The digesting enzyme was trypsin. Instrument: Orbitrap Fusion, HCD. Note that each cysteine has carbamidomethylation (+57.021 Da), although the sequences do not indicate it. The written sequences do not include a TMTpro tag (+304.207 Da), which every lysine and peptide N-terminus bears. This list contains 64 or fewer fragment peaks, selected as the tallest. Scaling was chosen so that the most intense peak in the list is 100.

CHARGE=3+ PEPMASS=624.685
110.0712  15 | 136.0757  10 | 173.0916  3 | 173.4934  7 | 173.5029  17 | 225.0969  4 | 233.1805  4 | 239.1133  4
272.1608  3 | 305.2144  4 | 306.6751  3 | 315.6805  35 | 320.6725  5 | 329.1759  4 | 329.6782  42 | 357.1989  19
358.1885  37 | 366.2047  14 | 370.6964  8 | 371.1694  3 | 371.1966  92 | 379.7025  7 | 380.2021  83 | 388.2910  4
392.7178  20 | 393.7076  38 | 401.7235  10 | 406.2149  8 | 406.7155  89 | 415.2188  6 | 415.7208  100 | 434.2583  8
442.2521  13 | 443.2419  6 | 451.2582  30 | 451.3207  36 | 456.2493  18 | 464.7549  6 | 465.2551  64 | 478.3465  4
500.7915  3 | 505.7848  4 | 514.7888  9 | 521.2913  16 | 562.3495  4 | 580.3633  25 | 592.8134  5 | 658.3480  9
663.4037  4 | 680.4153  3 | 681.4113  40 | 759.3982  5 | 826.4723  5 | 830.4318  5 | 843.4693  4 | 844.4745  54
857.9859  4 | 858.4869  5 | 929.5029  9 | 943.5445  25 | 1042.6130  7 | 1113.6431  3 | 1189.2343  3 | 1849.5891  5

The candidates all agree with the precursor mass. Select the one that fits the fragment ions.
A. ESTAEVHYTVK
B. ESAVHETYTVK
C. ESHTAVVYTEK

The peptide is ESHTAVVYTEK (C). A count of matched b and y ions gives 3 for A, 3 for B and 18 for C.

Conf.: 0.99
Fragment ions: 110.07 -> Imm-H; 136.08 -> Imm-Y; 173.09 -> internal TA; 225.10 -> internal SH; 239.11 -> internal HT; 272.16 -> internal TAV; 305.21 -> tag ion; 320.67 -> b3-H2O(2+); 329.68 -> b3(2+); 371.20 -> b4-H2O(2+); 380.20 -> b4(2+); 406.72 -> b5-H2O(2+); 415.72 -> b5(2+); 434.26 -> b1; 451.26 -> y9(3+); 451.32 -> y1; 456.25 -> b6-H2O(2+); 465.26 -> b6(2+); 505.78 -> b7-H2O(2+); 514.79 -> b7(2+); 521.29 -> b2; 562.35 -> y2-H2O; 580.36 -> y2; 658.35 -> b3; 663.40 -> y3-H2O; 681.41 -> y3; 759.40 -> b4; 826.47 -> y4-H2O; 830.43 -> b5; 844.47 -> y4; 929.50 -> b6; 943.54 -> y5; 1042.61 -> y6; 1113.64 -> y7